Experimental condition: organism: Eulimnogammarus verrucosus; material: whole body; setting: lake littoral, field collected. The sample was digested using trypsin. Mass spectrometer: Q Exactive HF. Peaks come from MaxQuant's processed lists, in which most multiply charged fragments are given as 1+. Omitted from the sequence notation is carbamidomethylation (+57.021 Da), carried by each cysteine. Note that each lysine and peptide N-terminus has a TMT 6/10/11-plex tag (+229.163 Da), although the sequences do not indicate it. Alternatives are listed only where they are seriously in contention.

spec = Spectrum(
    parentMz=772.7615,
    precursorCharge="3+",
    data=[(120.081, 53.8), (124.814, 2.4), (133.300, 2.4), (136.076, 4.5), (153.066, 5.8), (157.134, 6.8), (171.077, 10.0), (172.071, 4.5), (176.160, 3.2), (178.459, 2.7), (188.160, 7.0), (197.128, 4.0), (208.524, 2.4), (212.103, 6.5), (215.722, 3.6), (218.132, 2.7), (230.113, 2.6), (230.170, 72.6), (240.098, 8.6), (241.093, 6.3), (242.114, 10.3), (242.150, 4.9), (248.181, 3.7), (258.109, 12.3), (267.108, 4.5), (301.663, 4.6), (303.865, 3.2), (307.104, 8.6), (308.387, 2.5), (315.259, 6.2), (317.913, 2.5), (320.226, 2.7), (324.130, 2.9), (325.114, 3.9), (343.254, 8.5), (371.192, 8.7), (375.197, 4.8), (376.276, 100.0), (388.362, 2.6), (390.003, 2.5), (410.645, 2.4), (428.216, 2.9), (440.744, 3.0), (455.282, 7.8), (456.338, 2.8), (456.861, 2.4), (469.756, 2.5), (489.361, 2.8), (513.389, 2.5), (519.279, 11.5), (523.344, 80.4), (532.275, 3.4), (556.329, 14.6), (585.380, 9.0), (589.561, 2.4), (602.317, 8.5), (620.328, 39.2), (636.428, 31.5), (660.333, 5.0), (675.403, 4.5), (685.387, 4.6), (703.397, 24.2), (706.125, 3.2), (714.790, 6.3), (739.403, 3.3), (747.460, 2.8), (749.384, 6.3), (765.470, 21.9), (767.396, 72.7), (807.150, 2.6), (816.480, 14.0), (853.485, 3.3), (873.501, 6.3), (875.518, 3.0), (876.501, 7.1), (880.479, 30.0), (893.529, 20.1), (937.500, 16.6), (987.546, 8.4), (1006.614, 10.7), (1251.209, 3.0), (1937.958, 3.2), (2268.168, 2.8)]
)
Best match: MSATFIGNSTAIQELFK
Estimated probability: 0.45
Runners-up: MASTFIGNSTAIQELFK (prob. 0.40)
The evidence is split between these peptides.
Observed mass: 2315.263 Da
Peak identities (top candidate): imm F at 120.081, internal-GN at 172.071, internal-QE-CO at 230.113, cleaved tag at 230.170, internal-QE-H2O at 240.098, internal-IQ at 242.150, internal-QE at 258.109, internal-IQE at 371.192, y1 at 376.276, b3 at 519.279, y2 at 523.344, b4-H2O at 602.317, b4 at 620.328, y3 at 636.428, a5 at 739.403, y4-H2O at 747.460, b5-H2O at 749.384, y4 at 765.470, b5 at 767.396, y5-H2O at 875.518, y5-NH3 at 876.501, b6 at 880.479, y5 at 893.529, b7 at 937.500, y6 at 1006.614